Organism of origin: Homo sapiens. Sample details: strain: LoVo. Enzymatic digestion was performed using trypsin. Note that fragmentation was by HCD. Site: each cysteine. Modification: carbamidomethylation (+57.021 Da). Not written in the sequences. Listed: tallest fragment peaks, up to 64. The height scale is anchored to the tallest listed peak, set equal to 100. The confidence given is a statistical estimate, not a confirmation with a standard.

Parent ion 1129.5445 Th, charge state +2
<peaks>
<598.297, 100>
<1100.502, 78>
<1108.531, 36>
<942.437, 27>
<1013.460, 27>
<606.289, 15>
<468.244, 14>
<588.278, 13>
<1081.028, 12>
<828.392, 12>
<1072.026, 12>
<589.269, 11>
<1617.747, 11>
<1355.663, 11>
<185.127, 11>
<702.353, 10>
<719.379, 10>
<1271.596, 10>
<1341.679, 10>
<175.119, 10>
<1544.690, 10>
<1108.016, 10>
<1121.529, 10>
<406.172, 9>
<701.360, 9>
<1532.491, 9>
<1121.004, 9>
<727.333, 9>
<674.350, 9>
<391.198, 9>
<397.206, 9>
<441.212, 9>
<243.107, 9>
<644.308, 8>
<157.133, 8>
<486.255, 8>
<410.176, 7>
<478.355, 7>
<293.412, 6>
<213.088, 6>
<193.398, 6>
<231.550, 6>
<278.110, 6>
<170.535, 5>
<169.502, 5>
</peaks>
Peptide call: AIETALDCLK(+43.01)SANTEPYYR (very likely, 95%)
PTMs: carbamylation on K10; Matched intensity: 52%; Bond coverage: 11 of 18; Protein: Transformation/transcription domain-associated protein (TRRAP, Q9Y4A5); Position in protein: 942-960; Organism: Homo sapiens
Identified fragments: 157.13 a2, 175.12 y1, 185.13 b2, 397.21 b4-H2O, 468.24 b5-H2O, 486.26 b5, 598.30 y4, 727.33 y5, 828.39 y6, 942.44 y7, 1013.46 y8, 1100.50 y9, 1271.60 y10, 1544.69 y12